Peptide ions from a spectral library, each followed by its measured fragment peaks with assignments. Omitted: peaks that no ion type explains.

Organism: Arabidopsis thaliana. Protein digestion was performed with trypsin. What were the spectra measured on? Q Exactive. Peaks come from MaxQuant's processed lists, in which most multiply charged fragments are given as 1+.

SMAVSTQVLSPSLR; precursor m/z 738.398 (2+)
175.117 : 218 = y1
191.083 : 145 = a2
219.078 : 324 = b2
290.114 : 694 = b3
472.285 : 238 = y4
559.314 : 575 = y5
672.398 : 433 = y6
771.464 : 392 = y7
804.380 : 117 = b8
1087.602 : 1000 = y10
Match confidence: 0.99

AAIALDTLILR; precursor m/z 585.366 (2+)
143.081 : 21 = b2
157.133 : 48 = int AI-CO
175.118 : 55 = y1
185.127 : 76 = int AI
256.164 : 207 = b3
288.201 : 25 = y2
327.200 : 130 = b4
330.164 : 13 = int LDT
401.285 : 29 = y3
412.289 : 18 = a5
413.263 : 40 = y7-H2O 2+
440.280 : 13 = b5
514.366 : 11 = y4
615.416 : 218 = y5
730.442 : 561 = y6
843.524 : 686 = y7
896.550 : 14 = y8-H2O
914.561 : 1000 = y8
1027.646 : 93 = y9
Match confidence: 0.99

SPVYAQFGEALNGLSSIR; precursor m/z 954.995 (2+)
157.096 : 42 = a2
175.118 : 49 = y1
185.091 : 115 = b2
266.148 : 106 = b3-H2O
284.159 : 413 = b3
447.223 : 83 = b4
462.264 : 114 = y4
746.408 : 79 = y7
793.378 : 121 = b7
930.526 : 149 = y9
1116.598 : 1000 = y11
1263.662 : 828 = y12
1391.721 : 318 = y13
1462.762 : 325 = y14
1608.789 : 88 = y15-NH3
1625.823 : 98 = y15
Match confidence: 0.99